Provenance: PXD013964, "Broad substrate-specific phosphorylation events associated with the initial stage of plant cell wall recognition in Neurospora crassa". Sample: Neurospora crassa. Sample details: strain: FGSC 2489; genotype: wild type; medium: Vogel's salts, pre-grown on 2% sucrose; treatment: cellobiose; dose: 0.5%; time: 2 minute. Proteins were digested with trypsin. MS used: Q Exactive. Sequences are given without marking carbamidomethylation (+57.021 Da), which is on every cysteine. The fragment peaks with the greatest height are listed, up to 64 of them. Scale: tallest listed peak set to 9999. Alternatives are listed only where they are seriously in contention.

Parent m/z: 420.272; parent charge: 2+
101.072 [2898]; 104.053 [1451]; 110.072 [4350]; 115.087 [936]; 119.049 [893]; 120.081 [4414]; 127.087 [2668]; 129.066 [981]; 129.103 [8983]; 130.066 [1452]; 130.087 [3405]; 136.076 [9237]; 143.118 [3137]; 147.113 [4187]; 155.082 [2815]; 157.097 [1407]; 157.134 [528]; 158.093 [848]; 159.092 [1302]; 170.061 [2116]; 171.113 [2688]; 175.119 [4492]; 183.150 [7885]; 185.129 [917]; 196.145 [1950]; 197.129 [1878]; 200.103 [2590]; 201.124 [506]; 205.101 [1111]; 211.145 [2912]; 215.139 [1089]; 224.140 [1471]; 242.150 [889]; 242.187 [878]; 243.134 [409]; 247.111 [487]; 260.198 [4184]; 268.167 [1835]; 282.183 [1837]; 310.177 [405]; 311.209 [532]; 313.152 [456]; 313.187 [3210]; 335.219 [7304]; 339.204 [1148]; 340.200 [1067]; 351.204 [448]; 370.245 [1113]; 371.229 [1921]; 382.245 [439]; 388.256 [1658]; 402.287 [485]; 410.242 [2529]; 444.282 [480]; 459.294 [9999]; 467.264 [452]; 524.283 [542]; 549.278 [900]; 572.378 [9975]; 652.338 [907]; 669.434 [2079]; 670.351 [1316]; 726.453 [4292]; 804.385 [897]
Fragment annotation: y1 (147.113); y2 (260.198); y3 (388.256); y4 (459.294); y5 (572.378); y6 (669.434); y6(2+) (335.219); y7 (726.453); b2 (171.113); b3 (268.167); y1-H2O (129.103); y1-NH3 (130.087); y2-H2O (242.187); y3-H2O (370.245); y3-NH3 (371.229); a2 (143.118); internal PLA (282.183); internal LAQ (313.187); internal GPLA (339.204); internal PLAQ (410.242); imm Q (101.072)
Peptide: LGPLAQLK
P(correct): 0.99
PTMs: none | Monoisotopic mass: 838.5276 Da | Intensity explained: 52% | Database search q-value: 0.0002 | From protein: N-acetyltransferase B complex non catalytic subunit (NCU02218, Q7S4H5) | Protein's organism: Neurospora crassa